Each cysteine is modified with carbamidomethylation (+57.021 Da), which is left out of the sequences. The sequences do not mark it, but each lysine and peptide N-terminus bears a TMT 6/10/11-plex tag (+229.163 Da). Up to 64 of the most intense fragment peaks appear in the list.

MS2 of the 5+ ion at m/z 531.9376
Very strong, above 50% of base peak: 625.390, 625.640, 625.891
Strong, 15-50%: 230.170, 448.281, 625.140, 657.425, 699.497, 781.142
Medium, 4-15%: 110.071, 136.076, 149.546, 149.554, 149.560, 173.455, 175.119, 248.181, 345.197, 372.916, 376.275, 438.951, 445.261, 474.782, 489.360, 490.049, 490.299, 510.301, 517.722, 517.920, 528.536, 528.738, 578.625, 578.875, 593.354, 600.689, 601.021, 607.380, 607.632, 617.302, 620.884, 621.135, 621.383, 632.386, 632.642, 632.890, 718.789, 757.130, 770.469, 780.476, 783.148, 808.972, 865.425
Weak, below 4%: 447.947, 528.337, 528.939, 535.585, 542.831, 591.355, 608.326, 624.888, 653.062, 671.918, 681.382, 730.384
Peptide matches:
- DGKKPEPCKPILK (0.99)
Modified residues: only the fixed ones | Precursor mass error: -0.6 ppm | Bonds covered: 6 of 12 | Protein match: Syntaxin-binding protein 5 (STXBP5, Q5T5C0) | Protein's organism: Homo sapiens | Residues whose order the peaks leave open: G2-K4, P5-E6, P7-K9, P10-I11
Annotation: y7++ 657.425; b6+++ 448.281; y4 699.497; tag ion 230.170; y2 489.360; y1 376.275; parent-NH3^5 528.536; parent-NH3^5 13C 528.738; b4+++ 372.916; b1 345.197; y9++ 770.469; b6++ 671.918; parent-NH3^5 13C2 528.939; parent-H2O^5 528.337; b9+++ 653.062

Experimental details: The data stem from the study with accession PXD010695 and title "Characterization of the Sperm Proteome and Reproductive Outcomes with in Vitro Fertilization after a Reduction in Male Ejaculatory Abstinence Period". Material from Homo sapiens was analysed. Experimental condition: material: sperm from semen; clinical group: normal. Digested with trypsin. Note that the data were acquired on Orbitrap Fusion with HCD fragmentation.